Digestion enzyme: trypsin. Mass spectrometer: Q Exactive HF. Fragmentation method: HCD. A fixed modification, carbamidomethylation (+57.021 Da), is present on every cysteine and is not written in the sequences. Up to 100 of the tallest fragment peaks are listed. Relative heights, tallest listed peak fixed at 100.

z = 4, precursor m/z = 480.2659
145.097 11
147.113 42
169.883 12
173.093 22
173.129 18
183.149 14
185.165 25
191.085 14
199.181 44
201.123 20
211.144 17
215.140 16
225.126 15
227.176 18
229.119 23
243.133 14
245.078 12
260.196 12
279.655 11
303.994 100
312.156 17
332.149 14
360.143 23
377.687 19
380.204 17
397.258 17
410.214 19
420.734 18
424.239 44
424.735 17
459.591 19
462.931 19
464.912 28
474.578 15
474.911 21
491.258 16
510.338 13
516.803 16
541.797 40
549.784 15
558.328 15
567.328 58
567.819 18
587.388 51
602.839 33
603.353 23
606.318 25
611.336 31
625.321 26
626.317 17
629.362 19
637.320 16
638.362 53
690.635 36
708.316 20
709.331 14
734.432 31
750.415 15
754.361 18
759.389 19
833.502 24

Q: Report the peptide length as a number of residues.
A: 18 residues.

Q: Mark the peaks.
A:
y1 +K	147.113
y2 +L	260.196
y3 +H	397.258
y4 +L	510.338
y6 +SH	734.432
y7 +V	833.502
y9(2+) +AQ	516.803
y10(2+) +T	567.328
y11(2+) +A	602.839
y12(2+) +A	638.362
b2 +VT	201.123
y10-18(2+)	558.328
y12-18(2+)	629.362
b3-18	312.156
b6-18	625.321
a2	173.129
int. TEE	360.143

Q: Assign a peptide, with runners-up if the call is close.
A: VTEELAAATAQVSHLHLK (confident)